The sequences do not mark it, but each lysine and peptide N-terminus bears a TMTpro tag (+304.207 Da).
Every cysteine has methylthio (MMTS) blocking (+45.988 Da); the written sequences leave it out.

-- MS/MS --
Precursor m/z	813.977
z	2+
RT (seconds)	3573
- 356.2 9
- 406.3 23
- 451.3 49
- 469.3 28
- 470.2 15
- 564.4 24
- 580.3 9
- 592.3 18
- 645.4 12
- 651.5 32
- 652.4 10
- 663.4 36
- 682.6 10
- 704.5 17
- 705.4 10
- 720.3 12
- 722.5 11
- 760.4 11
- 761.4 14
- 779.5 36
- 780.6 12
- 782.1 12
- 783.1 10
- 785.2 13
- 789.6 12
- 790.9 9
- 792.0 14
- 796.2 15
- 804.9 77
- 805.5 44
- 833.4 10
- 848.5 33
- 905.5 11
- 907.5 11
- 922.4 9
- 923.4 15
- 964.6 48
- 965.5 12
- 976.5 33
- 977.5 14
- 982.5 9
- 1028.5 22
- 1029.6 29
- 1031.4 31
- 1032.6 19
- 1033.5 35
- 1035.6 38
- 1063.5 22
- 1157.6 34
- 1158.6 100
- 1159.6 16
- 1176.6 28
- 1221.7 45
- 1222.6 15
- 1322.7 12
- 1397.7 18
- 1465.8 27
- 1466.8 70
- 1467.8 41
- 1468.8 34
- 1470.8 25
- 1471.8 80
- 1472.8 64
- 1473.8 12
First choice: TWAGQGASLK
Match confidence: very high
Also possible: none in contention
PTMs: only the fixed ones
Calculated mass: 1625.9386 Da
Bonds covered: 9 of 9
From protein: Probable ATP-dependent RNA helicase DHX37 (DHX37, Q8IY37)
Neutral mass: 1625.939 Da
Fragment annotation: 406.3 [b1], 451.3 [y1], 564.4 [y2], 592.3 [b2], 645.4 [b3-H2O], 651.5 [y3], 652.4 [y3 13C], 663.4 [b3], 704.5 [y4-H2O], 720.3 [b4], 722.5 [y4], 761.4 [y5-H2O], 779.5 [y5], 780.6 [y5 13C], 804.9 [p-H2O++], 848.5 [b5], 905.5 [b6], 907.5 [y6], 964.6 [y7], 965.5 [y7 13C], 976.5 [b7], 977.5 [b7 13C], 1035.6 [y8], 1063.5 [b8], 1158.6 [b9-H2O], 1176.6 [b9], 1221.7 [y9], 1222.6 [y9 13C]

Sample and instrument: The material is from Homo sapiens. Sample details: strain: neuroblastoma cell line expressing inducible ALK-BirA*; material: cells; extract: streptavidin pull-down of biotinylated proteins. Peptides were generated by digestion with trypsin. Acquisition details: instrument Orbitrap Fusion Lumos, fragmentation CID. Fragment tolerance: 0.5 m/z.